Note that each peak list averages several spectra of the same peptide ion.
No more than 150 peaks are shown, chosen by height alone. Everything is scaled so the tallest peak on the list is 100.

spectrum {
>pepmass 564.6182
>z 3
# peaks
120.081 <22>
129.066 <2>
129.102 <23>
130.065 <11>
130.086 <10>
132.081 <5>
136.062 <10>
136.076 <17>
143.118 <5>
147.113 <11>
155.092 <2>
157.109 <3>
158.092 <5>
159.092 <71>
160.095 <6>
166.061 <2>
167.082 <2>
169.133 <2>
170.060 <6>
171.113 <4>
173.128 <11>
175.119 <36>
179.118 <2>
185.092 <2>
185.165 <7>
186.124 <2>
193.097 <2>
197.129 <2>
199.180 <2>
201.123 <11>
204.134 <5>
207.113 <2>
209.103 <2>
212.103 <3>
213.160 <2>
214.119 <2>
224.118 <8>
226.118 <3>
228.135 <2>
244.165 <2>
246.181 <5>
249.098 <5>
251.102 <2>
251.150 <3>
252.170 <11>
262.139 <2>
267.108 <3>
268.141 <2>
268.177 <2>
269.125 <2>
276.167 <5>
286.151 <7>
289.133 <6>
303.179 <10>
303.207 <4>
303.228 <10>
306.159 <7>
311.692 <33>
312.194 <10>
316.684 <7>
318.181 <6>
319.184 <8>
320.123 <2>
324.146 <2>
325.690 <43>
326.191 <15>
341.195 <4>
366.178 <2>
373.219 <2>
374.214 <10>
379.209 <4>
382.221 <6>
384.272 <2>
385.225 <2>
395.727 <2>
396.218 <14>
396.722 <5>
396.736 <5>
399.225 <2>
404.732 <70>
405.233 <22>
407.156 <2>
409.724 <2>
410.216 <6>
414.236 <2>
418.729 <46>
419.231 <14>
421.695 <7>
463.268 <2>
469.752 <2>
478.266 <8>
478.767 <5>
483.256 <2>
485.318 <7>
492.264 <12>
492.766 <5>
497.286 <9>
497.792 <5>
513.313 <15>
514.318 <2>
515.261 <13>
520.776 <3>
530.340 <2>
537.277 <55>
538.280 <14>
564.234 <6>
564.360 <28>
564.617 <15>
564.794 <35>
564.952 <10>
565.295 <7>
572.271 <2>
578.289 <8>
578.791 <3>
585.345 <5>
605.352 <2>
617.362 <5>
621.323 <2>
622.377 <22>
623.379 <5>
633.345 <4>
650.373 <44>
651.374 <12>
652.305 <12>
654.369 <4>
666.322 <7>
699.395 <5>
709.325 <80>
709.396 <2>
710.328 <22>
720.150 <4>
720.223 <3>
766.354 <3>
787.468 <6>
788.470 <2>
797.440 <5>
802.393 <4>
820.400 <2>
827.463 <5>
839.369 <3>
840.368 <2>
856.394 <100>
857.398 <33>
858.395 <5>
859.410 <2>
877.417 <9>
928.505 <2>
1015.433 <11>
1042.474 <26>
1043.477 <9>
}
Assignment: RKVEHWFGDYAQR
How sure: almost certain, 99%
Chemical formula: C77H110N24O20; Calculated mass: 1690.8328 Da; Share of listed intensity explained: 58%; Protein: T-protein (tyrA, P07023); Location: 344-356; Order taken from the database: R1-V3
Fragment ions:
imm F	120.081
imm Y	136.076
y1-H2O	157.109
y1-NH3	158.092
imm W	159.092
imm W iso1	160.095
y1	175.119
int(EH-H2O)	249.098
int(EH)	267.108
b2-NH3	268.177
y2-NH3	286.151
y2	303.179
b5-H2O²⁺	316.684
int(FGD)	320.123
int(HW)	324.146
b5²⁺	325.690
b5²⁺ iso1	326.191
int(VEH)	366.178
y3	374.214
b3	384.272
int(GDYA)	407.156
b6-H2O²⁺	409.724
b6-NH3²⁺	410.216
b6²⁺	418.729
b6²⁺ iso1	419.231
b7-H2O²⁺	483.256
a4	485.318
b7²⁺	492.264
b7²⁺ iso1	492.766
b4	513.313
b4 iso1	514.318
b8²⁺	520.776
y4	537.277
y4 iso1	538.280
p³⁺	564.617
p³⁺ iso1	564.952
p³⁺ iso2	565.295
b9²⁺	578.289
b9²⁺ iso1	578.791
a5	622.377
a5 iso1	623.379
b5-NH3	633.345
b5	650.373
b5 iso1	651.374
y5	652.305
y6	709.325
y6 iso1	710.328
y7-NH3	839.369
y7-NH3 iso1	840.368
y7	856.394
y7 iso1	857.398
y7 iso2	858.395
y7 iso3	859.410
y8	1042.474
y8 iso1	1043.477

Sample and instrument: The sample was prepared from Escherichia coli. Fragmentation method: HCD.